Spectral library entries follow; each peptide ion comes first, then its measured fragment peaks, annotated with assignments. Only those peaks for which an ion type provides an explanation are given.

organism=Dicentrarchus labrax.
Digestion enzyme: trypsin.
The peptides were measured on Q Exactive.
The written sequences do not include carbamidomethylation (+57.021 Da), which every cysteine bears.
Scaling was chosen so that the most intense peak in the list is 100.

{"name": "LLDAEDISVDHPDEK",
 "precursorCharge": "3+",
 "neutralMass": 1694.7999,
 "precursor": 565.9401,
 "peaks": [[1283.576, 6.6, "y11"], [1154.532, 11.4, "y10"], [1039.505, 14.7, "y9"], [926.422, 63.3, "y8"], [908.409, 11.6, "y8-H2O"], [839.388, 15.3, "y7"], [740.322, 17.0, "y6"], [625.295, 21.5, "y5"], [607.284, 9.2, "y5-H2O"], [520.256, 4.9, "y9++"], [488.234, 46.0, "y4"], [470.226, 6.1, "y4-H2O"], [439.195, 6.1, "internal SVDH"], [431.140, 36.7, "internal DAED"], [391.182, 5.7, "y3"], [342.202, 10.6, "b3"], [316.114, 25.6, "internal DAE"], [276.155, 21.5, "y2"], [258.145, 23.7, "y2-H2O"], [253.093, 6.5, "internal DH"], [245.076, 16.6, "internal ED"], [229.118, 18.2, "internal LD"], [227.175, 22.3, "b2"], [227.066, 9.6, "internal ED-H2O"], [225.098, 7.5, "internal DH-CO"], [201.123, 26.4, "internal IS"], [201.087, 7.1, "internal AE"], [199.180, 100.0, "a2"], [187.071, 30.8, "internal DA"], [183.113, 7.6, "internal IS-H2O"], [173.129, 27.4, "internal IS-CO"], [173.092, 8.9, "internal AE-CO"], [159.076, 26.1, "internal DA-CO"], [147.113, 20.4, "y1"], [130.086, 10.0, "y1-NH3"], [129.102, 45.3, "y1-H2O"]]}
Confidence in the match: very strong